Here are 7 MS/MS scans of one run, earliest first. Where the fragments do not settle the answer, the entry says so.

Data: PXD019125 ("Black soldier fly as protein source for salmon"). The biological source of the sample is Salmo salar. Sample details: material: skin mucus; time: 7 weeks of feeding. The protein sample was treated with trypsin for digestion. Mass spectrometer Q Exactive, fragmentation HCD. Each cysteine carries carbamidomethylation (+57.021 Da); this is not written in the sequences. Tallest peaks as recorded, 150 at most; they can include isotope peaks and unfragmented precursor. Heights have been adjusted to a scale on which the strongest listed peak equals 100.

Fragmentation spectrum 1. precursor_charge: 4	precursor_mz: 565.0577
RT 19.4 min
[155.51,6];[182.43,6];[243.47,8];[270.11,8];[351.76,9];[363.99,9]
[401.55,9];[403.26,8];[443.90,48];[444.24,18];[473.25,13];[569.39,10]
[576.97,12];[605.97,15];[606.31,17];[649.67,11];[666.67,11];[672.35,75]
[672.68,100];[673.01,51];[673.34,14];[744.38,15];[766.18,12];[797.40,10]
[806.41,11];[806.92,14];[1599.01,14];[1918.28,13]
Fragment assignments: -
Rank 1: not identified

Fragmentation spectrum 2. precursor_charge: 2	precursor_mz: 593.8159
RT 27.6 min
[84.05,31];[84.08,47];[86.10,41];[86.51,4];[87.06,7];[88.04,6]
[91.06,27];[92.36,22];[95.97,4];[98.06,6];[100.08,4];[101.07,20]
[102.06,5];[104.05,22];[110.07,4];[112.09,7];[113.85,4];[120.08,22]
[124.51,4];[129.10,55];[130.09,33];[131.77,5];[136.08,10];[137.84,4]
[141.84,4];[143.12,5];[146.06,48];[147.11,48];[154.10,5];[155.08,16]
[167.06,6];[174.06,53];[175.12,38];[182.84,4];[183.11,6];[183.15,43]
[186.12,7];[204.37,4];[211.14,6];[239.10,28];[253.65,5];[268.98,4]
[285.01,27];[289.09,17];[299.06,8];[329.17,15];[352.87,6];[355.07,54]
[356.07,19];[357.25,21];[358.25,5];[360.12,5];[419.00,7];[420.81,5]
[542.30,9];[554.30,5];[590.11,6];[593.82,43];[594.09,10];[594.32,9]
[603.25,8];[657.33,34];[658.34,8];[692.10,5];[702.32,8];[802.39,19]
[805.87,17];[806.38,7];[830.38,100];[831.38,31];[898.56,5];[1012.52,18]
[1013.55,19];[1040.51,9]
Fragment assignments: -
Rank 1: none found

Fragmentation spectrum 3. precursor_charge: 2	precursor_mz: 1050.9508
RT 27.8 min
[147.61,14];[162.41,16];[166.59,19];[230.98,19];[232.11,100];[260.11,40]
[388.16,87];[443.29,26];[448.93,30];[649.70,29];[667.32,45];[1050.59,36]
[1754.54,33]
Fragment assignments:
| m/z | ion |
|---|---|
| 232.11 | a2 |
| 260.11 | b2 |
| 388.16 | b3 |
| 667.32 | y5 |
Rank 1: CVQLENCGCVVDGHYYK, probability 60%; or none of these, probability 40%

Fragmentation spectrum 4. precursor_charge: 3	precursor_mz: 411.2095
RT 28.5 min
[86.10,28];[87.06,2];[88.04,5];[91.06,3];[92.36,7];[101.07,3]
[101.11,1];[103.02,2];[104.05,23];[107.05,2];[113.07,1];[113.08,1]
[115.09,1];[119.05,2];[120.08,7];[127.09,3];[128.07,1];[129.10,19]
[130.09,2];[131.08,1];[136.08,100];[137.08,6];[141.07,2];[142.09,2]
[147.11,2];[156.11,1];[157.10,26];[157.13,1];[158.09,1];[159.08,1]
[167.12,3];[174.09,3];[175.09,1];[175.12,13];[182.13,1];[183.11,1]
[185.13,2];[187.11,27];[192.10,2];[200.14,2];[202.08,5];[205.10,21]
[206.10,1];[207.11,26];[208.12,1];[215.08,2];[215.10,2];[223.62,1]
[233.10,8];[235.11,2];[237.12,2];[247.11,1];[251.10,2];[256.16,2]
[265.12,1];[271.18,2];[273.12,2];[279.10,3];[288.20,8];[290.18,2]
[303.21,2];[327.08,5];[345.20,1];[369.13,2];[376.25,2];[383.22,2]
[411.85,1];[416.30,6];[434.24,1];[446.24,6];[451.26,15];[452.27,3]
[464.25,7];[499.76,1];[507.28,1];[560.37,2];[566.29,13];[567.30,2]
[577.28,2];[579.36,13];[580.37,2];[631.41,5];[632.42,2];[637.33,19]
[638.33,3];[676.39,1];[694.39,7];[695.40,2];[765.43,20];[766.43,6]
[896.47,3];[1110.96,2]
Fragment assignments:
| m/z | ion |
|---|---|
| 86.10 | immonium L/I |
| 88.04 | immonium D |
| 101.11 | a1 |
| 104.05 | immonium M |
| 136.08 | immonium Y |
| 137.08 | immonium Y isotope |
| 158.09 | y1-17 |
| 175.12 | y1 |
| 182.13 | b2-18 |
| 183.11 | b2-17 |
| 200.14 | b2 |
| 205.10 | int TM-28 |
| 206.10 | int TM-28 isotope |
| 207.11 | int AY-28 |
| 208.12 | int AY-28 isotope |
| 215.08 | int TM-18 |
| 223.62 | b4-18^2 |
| 233.10 | int TM |
| 235.11 | int AY |
| 237.12 | int YT-28 |
| 247.11 | int YT-18 |
| 251.10 | int DY-28 |
| 265.12 | int YT |
| 271.18 | y2-17 |
| 279.10 | int DY |
| 288.20 | y2 |
| 345.20 | b3-18 |
| 434.24 | y3-17 |
| 446.24 | b4-18 |
| 451.26 | y3 |
| 452.27 | y3 isotope |
| 464.25 | b4 |
| 566.29 | y4 |
| 567.30 | y4 isotope |
| 577.28 | b5-18 |
| 637.33 | y5 |
| 638.33 | y5 isotope |
Rank 1: KAYTMADYLR, probability 90%

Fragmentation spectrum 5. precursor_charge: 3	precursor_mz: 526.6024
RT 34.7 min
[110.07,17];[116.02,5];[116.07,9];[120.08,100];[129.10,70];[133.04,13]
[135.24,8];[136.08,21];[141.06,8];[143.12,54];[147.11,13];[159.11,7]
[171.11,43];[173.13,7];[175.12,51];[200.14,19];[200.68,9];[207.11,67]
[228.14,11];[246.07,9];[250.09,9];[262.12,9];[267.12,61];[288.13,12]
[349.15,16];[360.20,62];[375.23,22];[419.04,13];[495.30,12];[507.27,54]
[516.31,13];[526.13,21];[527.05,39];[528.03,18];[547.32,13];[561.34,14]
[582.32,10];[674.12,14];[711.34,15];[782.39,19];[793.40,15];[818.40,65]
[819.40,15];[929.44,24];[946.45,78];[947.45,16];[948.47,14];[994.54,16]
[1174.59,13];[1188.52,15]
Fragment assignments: -
Rank 1: unidentified

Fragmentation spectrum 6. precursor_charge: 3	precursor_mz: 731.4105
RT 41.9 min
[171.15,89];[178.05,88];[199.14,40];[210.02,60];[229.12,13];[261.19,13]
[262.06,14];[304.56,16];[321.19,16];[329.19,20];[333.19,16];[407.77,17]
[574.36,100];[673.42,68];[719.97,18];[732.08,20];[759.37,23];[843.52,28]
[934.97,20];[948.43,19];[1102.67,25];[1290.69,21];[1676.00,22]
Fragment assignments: -
Rank 1: no reliable match

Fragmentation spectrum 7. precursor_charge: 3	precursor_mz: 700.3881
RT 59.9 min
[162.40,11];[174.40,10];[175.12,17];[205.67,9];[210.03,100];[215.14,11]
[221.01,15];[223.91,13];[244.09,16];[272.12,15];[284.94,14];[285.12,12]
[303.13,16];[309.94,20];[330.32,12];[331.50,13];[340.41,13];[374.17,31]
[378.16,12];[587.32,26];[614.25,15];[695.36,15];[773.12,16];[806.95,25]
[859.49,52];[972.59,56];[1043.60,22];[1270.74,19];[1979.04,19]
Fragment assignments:
| m/z | ion |
|---|---|
| 175.12 | y1 |
| 215.14 | int TL |
| 244.09 | int DGA |
| 272.12 | int VDG |
| 285.12 | b3-18 |
| 303.13 | b3 |
| 374.17 | b4 |
| 806.95 | y15^2 |
| 859.49 | y7 |
| 972.59 | y8 |
| 1043.60 | y9 |
| 1270.74 | y11 |
Rank 1: SSQAIVDGALNALQTLVKDR, probability 90%